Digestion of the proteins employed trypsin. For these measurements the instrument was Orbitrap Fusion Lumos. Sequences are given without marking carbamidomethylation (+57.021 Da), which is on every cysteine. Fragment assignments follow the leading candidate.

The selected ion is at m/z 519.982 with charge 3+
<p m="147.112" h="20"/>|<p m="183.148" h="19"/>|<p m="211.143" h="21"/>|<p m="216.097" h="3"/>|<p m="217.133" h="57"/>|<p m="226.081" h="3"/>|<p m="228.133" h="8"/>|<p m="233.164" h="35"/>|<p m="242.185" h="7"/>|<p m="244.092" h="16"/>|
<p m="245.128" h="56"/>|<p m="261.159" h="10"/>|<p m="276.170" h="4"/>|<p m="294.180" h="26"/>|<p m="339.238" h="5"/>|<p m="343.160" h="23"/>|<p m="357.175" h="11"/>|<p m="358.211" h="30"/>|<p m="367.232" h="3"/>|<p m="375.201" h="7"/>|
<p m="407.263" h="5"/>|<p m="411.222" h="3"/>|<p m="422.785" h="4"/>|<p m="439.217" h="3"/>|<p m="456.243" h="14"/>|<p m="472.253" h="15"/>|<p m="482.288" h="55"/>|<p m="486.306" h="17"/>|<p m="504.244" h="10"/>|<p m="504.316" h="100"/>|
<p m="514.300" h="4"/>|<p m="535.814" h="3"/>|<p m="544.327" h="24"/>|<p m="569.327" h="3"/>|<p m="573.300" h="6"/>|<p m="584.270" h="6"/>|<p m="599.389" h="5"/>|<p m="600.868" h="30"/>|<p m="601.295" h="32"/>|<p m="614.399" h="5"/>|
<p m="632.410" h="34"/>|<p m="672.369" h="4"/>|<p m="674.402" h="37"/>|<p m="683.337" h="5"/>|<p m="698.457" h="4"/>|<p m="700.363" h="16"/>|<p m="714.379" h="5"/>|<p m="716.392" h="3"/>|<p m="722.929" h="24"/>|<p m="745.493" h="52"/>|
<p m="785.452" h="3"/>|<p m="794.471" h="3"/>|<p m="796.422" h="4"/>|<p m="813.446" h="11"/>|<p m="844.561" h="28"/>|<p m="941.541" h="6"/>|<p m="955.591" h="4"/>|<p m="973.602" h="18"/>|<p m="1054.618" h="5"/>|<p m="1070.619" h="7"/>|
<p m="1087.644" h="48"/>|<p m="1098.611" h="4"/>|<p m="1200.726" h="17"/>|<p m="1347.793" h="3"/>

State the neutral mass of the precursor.
Taking the proton mass 1.00728 off the m/z and then multiplying by 3 gives 1556.924 Da.

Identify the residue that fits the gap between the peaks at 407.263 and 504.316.
The gap amounts to 97.053; the matching residue is proline (P) at residue mass 97.053.

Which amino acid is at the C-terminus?
K, lysine.

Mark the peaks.
y1 = 147.112 | a2 = 183.148 | b2 = 211.143 | internal NE-CO = 216.097 | internal PF-CO = 217.133 | internal NE-H2O = 226.081 | internal IN = 228.133 | internal FI-CO = 233.164 | internal LK = 242.185 | internal NE = 244.092 | internal PF = 245.128 | internal FI = 261.159 | y2-H2O = 276.170 | y2 = 294.180 | internal LKP = 339.238 | internal NEV = 343.160 | internal INE = 357.175 | b3 = 358.211 | internal FIN = 375.201 | y3 = 407.263 | y7++ = 422.785 | internal INEV = 456.243 | internal PFIN = 472.253 | y12+++ = 482.288 | y4-H2O = 486.306 | internal FINE = 504.244 | y4 = 504.316 | y9-NH3++ = 535.814 | y9++ = 544.327 | y10++ = 600.868 | internal PFINE = 601.295 | y5 = 632.410 | y11++ = 674.402 | internal PFINEV = 700.363 | b6 = 714.379 | y12++ = 722.929 | y6 = 745.493 | a7 = 785.452 | b7-NH3 = 796.422 | b7 = 813.446 | y7 = 844.561 | y8-H2O = 955.591 | y8 = 973.602 | b9 = 1054.618 | y9-NH3 = 1070.619 | y9 = 1087.644 | y10 = 1200.726 | y11 = 1347.793

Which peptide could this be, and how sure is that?
- IPFINEVLKPLFK | confident